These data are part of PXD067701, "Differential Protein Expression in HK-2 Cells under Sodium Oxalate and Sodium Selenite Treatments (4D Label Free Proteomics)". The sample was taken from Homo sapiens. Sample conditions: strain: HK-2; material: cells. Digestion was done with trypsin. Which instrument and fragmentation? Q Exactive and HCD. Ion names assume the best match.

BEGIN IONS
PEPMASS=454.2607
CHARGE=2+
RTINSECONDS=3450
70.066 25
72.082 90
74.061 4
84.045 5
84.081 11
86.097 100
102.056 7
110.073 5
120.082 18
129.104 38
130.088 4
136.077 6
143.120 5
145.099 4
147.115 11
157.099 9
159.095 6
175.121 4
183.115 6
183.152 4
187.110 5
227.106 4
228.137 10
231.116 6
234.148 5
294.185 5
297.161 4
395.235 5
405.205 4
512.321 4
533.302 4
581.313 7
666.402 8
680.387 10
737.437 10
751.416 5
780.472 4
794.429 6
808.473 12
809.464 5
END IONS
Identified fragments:
y1: 147.115
y2: 234.148
y5: 680.387
b2: 157.099
b3: 228.137
y1-17: 130.088
a2: 129.104
imm. V: 72.082
imm. K-17: 84.081
imm. L/I: 86.097
imm. F: 120.082
imm. W: 159.095
What it could be:
1. GVAFWISK	0.70
Measured neutral mass: 906.507 Da